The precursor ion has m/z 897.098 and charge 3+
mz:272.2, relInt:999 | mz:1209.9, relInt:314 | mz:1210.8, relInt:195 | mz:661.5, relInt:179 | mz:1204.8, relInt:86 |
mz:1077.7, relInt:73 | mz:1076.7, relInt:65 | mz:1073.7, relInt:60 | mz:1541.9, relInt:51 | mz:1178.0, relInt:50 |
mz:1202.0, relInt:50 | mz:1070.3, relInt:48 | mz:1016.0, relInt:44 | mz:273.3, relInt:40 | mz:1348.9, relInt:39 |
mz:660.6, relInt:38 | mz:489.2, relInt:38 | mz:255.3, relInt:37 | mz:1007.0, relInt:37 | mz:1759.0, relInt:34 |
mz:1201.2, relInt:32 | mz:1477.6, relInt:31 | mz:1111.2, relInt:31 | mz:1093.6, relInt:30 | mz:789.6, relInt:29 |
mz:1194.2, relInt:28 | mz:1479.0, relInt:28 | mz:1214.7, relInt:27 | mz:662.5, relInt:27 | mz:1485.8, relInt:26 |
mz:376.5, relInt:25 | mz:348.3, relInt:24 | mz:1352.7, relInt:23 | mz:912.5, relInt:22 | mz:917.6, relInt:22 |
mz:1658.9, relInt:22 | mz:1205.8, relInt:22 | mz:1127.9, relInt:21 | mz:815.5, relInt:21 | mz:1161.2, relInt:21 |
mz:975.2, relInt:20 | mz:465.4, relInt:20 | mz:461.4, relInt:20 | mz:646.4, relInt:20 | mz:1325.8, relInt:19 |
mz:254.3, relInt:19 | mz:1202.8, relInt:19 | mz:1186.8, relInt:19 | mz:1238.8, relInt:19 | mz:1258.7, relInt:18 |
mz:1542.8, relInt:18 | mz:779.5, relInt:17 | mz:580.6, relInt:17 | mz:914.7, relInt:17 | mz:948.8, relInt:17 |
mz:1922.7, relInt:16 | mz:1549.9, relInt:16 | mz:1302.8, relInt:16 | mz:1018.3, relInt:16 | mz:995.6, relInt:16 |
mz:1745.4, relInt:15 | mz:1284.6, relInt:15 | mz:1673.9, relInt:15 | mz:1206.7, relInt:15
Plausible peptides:
  (+304.21)-ALGDTDAQQHM(+15.99)QGVQETATDPR: near certain
Calculated monoisotopic mass: 2688.2716 Da; Matched intensity: 61%; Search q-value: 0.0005; From protein: Hyccin PI4KA lipid kinase complex subunit 1 (Hycc1, A0A0G2K3C7); Neutral mass: 2688.272 Da; Stretches of unproven order: L2-D4, T5-Q8, M11-Q12, T17-D20, P21-R22
Marked peaks: 272.2 = y2, 660.6 = y6, 789.6 = y7, 917.6 = y8, 1073.7 = y10, 1348.9 = y12, 1485.8 = y13, 376.5 = b1, 661.5 = b4, 1076.7 = b8, 1204.8 = b9, 1673.9 = b13, 1016.0 = b16++, 1209.9 = b20++, 255.3 = y2-NH3, 348.3 = a1, 461.4 = a2, 662.5 = b4 isotope, 1205.8 = b9 isotope

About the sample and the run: In terms of species, the sample is from Rattus rattus. Recorded for this sample: material: INS-1E insulinoma cells; strain: INS-1E. Digestion protease: trypsin. How were the spectra acquired? On LTQ Orbitrap Velos, using CID. Fragment m/z values are accurate only to about 0.5.